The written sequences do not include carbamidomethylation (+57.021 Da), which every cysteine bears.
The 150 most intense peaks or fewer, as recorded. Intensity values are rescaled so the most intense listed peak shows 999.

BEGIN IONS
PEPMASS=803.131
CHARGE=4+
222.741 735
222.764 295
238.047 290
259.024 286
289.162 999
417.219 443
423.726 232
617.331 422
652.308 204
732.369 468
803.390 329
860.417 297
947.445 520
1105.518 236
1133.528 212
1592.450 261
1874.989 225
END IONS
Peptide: SIAHNEGTTPAHTSLGSSTSPAGTSQDTVQGGR (90%)
PTMs: none
Molecular formula: C129H209N43O53
Calculated monoisotopic mass: 3208.4981 Da
Precursor neutral mass: 3208.495 Da
Ion assignments:
mz,ion
289.16,y(3)
417.22,y(4)
617.33,y(6)
652.31,b(6)
732.37,y(7)
860.42,y(8)
947.45,y(9)
1105.52,y(11)

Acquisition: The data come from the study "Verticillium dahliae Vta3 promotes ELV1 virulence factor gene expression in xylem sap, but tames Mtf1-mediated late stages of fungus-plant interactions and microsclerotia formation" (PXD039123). The sample was obtained from Verticillium dahliae JR2. Sample conditions: strain: JR2; material: mycelium; medium: potato dextrose medium; time: 5 days growth; extract: GFP-Trap pull-down eluate. For digestion, trypsin was used. The instrument was Q Exactive HF. Fragment peaks have been charge-reduced to 1+ wherever their charge could be determined.